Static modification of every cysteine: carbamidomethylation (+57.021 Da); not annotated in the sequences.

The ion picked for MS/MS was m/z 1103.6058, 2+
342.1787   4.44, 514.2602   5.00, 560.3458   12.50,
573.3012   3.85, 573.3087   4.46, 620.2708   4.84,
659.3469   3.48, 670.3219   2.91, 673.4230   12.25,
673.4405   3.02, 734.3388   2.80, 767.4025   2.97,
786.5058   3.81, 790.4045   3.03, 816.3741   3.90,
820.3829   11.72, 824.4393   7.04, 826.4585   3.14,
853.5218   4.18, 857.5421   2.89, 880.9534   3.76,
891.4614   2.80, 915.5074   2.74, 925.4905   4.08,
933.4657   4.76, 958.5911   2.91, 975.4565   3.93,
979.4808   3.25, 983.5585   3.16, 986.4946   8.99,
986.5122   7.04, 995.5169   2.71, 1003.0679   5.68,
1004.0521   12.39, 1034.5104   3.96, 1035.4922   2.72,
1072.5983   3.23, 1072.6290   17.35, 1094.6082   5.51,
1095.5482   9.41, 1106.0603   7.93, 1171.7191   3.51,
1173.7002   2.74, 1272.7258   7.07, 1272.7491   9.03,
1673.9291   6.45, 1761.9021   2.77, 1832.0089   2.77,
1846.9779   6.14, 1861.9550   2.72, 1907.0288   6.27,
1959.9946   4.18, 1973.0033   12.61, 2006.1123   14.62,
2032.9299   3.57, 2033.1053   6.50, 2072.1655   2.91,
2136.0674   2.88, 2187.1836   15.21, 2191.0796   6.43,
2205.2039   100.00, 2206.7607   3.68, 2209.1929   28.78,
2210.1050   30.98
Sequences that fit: {"TVVGSFNDITVNTAIISNIVK at M+1": 0.85}
Formula: C98H165N25O32
Monoisotopic mass: 2204.2052 Da
Share of listed intensity explained: 38%
Bonds covered: 9 of 20
Peak assignments: y5 560.3458; b6-H2O 573.3012; y6 673.4230; y7 786.5058; b8 820.3829; y8 857.5421; b9 933.4657; y9 958.5911; b10 1034.5104; y10 1072.6290; p-NH3^2 1094.6082; y12 1272.7491; p 2205.2039

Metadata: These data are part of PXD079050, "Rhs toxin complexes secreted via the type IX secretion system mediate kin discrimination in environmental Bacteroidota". This one is from Chryseobacterium nematophagum. Recorded for this sample: material: culture supernatant (secreted proteins); genotype: wild type; time: overnight culture; extract: TCA precipitation. Proteolysis was carried out with trypsin. Instrument: timsTOF HT.